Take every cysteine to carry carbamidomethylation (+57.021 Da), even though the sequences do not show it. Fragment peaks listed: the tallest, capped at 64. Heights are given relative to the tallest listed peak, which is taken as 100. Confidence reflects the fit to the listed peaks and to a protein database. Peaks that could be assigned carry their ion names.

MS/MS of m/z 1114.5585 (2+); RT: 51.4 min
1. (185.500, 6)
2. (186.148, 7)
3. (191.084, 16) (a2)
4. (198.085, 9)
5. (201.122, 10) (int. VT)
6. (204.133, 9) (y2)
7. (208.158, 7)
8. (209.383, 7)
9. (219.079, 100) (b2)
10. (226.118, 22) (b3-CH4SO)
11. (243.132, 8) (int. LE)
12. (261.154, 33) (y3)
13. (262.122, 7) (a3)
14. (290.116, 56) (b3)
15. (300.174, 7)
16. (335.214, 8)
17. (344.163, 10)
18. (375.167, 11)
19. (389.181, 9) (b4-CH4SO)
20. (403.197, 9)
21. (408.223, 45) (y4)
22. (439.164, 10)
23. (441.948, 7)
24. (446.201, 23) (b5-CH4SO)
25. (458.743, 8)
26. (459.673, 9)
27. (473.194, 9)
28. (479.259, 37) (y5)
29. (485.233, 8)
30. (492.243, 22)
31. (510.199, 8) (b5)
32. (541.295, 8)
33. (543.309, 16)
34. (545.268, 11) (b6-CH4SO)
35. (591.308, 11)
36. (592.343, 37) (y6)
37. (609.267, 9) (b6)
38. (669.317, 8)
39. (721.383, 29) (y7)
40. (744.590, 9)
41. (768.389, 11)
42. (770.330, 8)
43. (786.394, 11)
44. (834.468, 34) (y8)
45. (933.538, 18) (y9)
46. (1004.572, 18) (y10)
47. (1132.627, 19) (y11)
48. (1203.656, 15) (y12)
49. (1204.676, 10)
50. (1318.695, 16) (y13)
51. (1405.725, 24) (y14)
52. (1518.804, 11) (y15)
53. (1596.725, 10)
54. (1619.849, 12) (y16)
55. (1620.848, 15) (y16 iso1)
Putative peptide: M(ox)AAYGVTLSDAQAVLELAFGGK
Match probability: 0.99
PTMs: oxidation on M1 | Calculated mass: 2227.1195 Da | Matched intensity: 72% | Cleavages seen: 18 of 21 | From protein: Heavy metal efflux pump, CzcA family (Fjoh_2731, A5FGC2) | Protein positions: 730-751 | Organism: Flavobacterium johnsoniae | Residues whose order the peaks leave open: M1-A2, Y4-G5, G21-K22

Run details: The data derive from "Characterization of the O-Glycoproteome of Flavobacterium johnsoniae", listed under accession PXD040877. Sample from Flavobacterium johnsoniae UW101. Sample conditions: strain: UW101; material: soluble fraction; extract: SDS-PAGE gel bands, trypsin digest. Protein digestion was performed with trypsin. Tandem mass spectra were obtained on Orbitrap Fusion Lumos.